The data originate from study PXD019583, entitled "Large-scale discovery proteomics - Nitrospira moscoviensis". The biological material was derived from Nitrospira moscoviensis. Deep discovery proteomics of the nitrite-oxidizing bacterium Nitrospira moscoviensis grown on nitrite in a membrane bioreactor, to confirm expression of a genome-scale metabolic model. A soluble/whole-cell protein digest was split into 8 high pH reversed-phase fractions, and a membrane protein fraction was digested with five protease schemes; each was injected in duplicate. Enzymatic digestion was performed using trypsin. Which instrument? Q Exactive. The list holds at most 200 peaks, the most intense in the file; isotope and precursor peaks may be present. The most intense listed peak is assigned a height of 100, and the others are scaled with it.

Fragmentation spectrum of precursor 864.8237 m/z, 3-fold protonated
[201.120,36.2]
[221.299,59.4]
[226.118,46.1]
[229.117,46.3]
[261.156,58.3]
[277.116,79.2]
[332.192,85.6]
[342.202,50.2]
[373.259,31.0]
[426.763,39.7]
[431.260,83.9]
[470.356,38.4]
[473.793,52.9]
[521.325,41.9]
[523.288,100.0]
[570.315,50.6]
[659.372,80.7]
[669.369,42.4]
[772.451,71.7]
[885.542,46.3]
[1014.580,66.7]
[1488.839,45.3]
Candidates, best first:
1. GSPPAIKPGATLIFEVELLDIVANK | 0.90
Calculated mass: 2591.4574 Da
Explained intensity: 65%
Backbone bonds with an ion: 8 of 24
Observed mass: 2591.449 Da
Peak identities:
226.118 → int(PGA)
229.117 → int(EV)
261.156 → y2
277.116 → int(FE)
332.192 → y3
342.202 → int(VEL)
431.260 → y4
523.288 → b6
659.372 → y6
772.451 → y7
885.542 → y8
1014.580 → y9